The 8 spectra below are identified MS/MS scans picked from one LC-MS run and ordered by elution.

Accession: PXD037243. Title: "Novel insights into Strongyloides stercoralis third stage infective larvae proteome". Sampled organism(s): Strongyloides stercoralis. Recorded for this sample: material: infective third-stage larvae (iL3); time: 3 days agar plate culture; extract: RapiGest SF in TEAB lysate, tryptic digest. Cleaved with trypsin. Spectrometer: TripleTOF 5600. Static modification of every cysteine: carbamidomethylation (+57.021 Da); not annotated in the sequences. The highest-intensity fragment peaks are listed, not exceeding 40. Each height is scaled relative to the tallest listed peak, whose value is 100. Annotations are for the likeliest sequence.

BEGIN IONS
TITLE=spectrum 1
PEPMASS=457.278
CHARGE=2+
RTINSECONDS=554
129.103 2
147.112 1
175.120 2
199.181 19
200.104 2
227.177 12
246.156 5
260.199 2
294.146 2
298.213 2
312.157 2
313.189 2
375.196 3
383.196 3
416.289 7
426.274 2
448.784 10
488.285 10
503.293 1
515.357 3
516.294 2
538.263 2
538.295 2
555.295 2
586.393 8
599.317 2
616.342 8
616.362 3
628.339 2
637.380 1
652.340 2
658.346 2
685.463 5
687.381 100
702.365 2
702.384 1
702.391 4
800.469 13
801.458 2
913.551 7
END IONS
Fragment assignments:
175.12 → y1
246.16 → y2
375.20 → y3
488.29 → y4
616.34 → y5
687.38 → y6
800.47 → y7
227.18 → b2
298.21 → b3
426.27 → b4
599.32 → y5-NH3
199.18 → a2
913.55 → p
200.10 → int AQ
313.19 → int IAQ
Peptide matches:
1. IIAQLEAR (0.99)
Intensity explained: 72%
Protein match: Myosin head (A0A0K0E2W2)
Order taken from the database: none

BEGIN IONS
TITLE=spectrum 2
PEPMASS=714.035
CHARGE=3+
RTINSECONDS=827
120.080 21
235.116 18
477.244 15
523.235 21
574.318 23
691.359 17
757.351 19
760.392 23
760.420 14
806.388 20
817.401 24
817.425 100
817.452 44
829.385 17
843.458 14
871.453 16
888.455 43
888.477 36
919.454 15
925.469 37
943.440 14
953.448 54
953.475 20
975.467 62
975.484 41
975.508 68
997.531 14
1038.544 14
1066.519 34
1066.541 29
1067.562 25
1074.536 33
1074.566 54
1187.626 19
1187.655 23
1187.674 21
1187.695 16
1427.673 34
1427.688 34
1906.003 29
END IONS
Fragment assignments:
574.32 → y5
760.39 → y6
817.43 → y7
888.46 → y8
975.48 → y9
1074.57 → y10
1187.66 → y11
1906.00 → y18
953.45 → b9
1066.54 → b10
1038.54 → a10
120.08 → F immonium
Peptide matches:
1. FSPSSHNPVIVSAGWDNVVK (0.90)
Intensity explained: 39%
Order taken from the database: F1-S2, P3-V9, D16-K20

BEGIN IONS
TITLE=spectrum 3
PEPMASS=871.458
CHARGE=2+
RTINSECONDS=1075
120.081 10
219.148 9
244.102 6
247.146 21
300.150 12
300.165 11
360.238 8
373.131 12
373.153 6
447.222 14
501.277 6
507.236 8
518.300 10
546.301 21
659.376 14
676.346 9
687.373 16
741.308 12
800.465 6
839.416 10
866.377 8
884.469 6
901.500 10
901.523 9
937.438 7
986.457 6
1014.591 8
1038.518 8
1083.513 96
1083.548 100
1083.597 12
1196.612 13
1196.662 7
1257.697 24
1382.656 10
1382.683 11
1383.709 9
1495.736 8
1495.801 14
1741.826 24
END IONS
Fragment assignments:
676.35 → y6
839.42 → y7
986.46 → y8
1083.51 → y9
1196.61 → y10
1382.68 → y12
1495.74 → y13
247.15 → b2
546.30 → b5
659.38 → b6
219.15 → a2
518.30 → a5
447.22 → int FIGE
120.08 → F immonium
Peptide matches:
1. VFIGEIPFYCQGLAK (0.99)
Intensity explained: 41%
Order taken from the database: V1-F2, G4-E5, C10-K15

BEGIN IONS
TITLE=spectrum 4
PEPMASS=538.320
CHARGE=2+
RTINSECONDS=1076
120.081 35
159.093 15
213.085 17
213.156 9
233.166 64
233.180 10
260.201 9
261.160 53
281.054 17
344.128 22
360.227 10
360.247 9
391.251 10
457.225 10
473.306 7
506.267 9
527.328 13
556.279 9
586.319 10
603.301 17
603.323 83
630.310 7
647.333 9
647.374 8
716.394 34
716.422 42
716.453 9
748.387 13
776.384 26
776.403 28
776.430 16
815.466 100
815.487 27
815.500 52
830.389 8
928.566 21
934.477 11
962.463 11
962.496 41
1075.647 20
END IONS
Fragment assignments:
260.20 → y2
506.27 → y4
603.32 → y5
716.39 → y6
815.47 → y7
928.57 → y8
261.16 → b2
360.23 → b3
473.31 → b4
233.17 → a2
344.13 → int PDM
120.08 → F immonium
Peptide matches:
1. FLVLPDMLK (0.99)
Intensity explained: 49%
Protein match: Small nuclear ribonucleoprotein Sm D3 (A0A0K0DXQ7)
Order taken from the database: D6-M7, L8-K9

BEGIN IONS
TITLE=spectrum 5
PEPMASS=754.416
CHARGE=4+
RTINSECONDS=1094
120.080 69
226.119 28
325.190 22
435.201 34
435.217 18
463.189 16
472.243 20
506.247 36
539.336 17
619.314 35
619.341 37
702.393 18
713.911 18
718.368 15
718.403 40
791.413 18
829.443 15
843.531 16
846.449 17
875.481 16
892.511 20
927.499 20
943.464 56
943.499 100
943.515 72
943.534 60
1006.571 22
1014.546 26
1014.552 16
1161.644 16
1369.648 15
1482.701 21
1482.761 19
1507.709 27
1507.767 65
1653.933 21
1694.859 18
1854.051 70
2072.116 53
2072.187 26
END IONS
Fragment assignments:
435.20 → y3
506.25 → y4
619.31 → y5
718.40 → y6
846.45 → y7
943.50 → y8
1014.55 → y9
713.91 → b13²⁺
1653.93 → b15
1854.05 → b17
927.50 → b17²⁺
2072.12 → b19
226.12 → int PQ
120.08 → F immonium
Peptide matches:
1. KTGITLDKVDLIEINEAFAPQVLACQK (0.90)
Intensity explained: 45%
Protein match: 3-ketoacyl-CoA thiolase, mitochondrial (A0A0K0EH02)
Order taken from the database: K1-E13, I14-N15, E16-A17, C25-K27

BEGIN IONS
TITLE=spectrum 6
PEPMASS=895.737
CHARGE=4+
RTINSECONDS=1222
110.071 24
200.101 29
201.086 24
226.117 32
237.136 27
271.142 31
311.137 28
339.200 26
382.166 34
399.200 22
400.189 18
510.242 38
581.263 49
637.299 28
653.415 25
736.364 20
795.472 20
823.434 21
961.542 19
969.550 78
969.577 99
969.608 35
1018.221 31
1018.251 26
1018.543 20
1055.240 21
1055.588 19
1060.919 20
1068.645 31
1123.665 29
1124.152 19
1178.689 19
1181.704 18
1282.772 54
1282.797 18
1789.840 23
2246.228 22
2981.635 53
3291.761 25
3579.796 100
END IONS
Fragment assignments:
969.55 → y8
1068.65 → y9
1181.70 → y10
1282.77 → y11
795.47 → y14²⁺
1123.67 → y22²⁺
961.54 → y28³⁺
2981.64 → y29
1018.22 → y30³⁺
1060.92 → y31³⁺
201.09 → b2
400.19 → b4
3291.76 → y32-NH3
382.17 → b4-H2O
510.24 → b5-H2O
581.26 → b6-H2O
271.14 → int AAQ
399.20 → int AAQQ
110.07 → H immonium
Peptide matches:
1. EAAQQAVDADVHVVGASSLAAGHLTLVPQLIEELK (0.90)
Intensity explained: 49%
Protein match: methylmalonyl-CoA mutase (A0A0K0EKK3)
Order taken from the database: E1-A2, A3-Q4, D8-V13, V14-A21, G22-L24, P28-K35

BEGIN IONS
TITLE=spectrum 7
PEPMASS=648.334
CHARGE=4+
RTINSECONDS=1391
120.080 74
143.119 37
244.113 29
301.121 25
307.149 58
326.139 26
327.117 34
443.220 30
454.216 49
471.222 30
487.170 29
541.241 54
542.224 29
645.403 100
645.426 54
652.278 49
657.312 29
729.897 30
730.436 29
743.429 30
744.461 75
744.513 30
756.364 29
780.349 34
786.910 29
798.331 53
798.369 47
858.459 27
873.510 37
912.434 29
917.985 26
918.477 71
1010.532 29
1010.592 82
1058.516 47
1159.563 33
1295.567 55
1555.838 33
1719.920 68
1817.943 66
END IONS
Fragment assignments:
645.40 → y5
873.51 → y7
1010.59 → y8
729.90 → y12²⁺
1719.92 → y14
917.99 → y15²⁺
471.22 → b5
657.31 → b6
756.36 → b7
1555.84 → y13-NH3
1817.94 → y15-NH3
143.12 → a2
120.08 → F immonium
Peptide matches:
1. AVNEGWVDFNSTFLHEVPLLFR (0.90)
Intensity explained: 37%
Protein match: Acetyl-CoA hydrolase (A0A0K0EMU7)
Order taken from the database: A1-G5, F9-N10, S11-L14, E16-V17, P18-R22

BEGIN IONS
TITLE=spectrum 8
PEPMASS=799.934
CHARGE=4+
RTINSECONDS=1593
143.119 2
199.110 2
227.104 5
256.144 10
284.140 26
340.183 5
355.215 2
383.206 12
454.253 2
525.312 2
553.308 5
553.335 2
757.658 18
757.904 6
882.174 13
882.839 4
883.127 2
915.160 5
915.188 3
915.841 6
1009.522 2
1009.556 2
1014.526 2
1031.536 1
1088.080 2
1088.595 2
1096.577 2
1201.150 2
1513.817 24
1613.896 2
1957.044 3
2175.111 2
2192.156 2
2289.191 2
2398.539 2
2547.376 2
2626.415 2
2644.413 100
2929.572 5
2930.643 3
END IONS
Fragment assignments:
1031.54 → y8
2192.16 → y18
1096.58 → y18²⁺
2547.38 → y21
2644.41 → y22
915.16 → y23³⁺
2929.57 → y24
1513.82 → y25²⁺
1009.56 → y25³⁺
454.25 → b4
553.31 → b5
915.84 → b24³⁺
1957.04 → y16-NH3
1014.53 → y17-NH3²⁺
2175.11 → y18-NH3
1088.08 → y18-NH3²⁺
1201.15 → y20-NH3²⁺
2626.42 → y22-H2O
143.12 → a2
199.11 → int PE-CO
227.10 → int PE
256.14 → int PW-CO
284.14 → int PW
Peptide matches:
1. VAPWVPELIFAPVSRAFERLGVYFYNR (0.90)
Intensity explained: 73%
Order taken from the database: V1-A2, E7-I9, F10-R19, L20-F24, Y25-R27